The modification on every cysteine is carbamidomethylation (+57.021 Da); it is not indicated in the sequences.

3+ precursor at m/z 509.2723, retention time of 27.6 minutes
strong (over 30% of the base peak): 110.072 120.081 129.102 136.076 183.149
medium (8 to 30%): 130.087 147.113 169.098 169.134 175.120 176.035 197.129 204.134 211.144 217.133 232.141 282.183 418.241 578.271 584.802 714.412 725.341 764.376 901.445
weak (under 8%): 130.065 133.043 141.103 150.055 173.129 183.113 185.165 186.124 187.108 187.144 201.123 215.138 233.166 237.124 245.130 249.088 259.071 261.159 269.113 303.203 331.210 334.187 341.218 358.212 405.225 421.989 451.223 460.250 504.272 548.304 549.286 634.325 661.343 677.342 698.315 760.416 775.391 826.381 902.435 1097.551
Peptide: FPIAPVHSEGSTVGK - 99%
Formula: C69H108N18O21
Cleavages seen: 11 of 14
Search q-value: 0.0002
Protein match: Uncharacterized protein (RRG08_017887, A0AAE0XQD7)
Protein positions: 544-558
Protein's organism: Elysia crispata
Neutral mass: 1524.795 Da
Identified fragments: 110.072 imm H; 120.081 imm F; 129.102 y1-H2O; 130.087 y1-NH3; 141.103 internal-AP-CO; 147.113 y1; 169.098 internal-AP; 169.134 internal-PV-CO; 173.129 internal-TV-CO; 183.113 internal-TV-H2O; 183.149 internal-PI-CO; 186.124 y2-H2O; 187.108 y2-NH3; 197.129 internal-PV; 201.123 internal-TV; 204.134 y2; 211.144 internal-PI; 217.133 a2; 245.130 b2; 282.183 internal-PIA; 303.203 y3; 334.187 internal-PVH; 358.212 b3; 405.225 internal-APVH; 451.223 y9++; 460.250 y14+++; 548.304 y6; 549.286 y11++; 584.802 y12++; 677.342 y7; 764.376 y8; 901.445 y9; 1097.551 y11

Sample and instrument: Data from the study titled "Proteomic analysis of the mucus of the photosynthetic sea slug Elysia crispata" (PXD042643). The sample was sourced from Elysia crispata. Experimental condition: material: mucus; time: adult. Digestion: trypsin. Spectra were acquired by HCD fragmentation; the instrument was Q Exactive.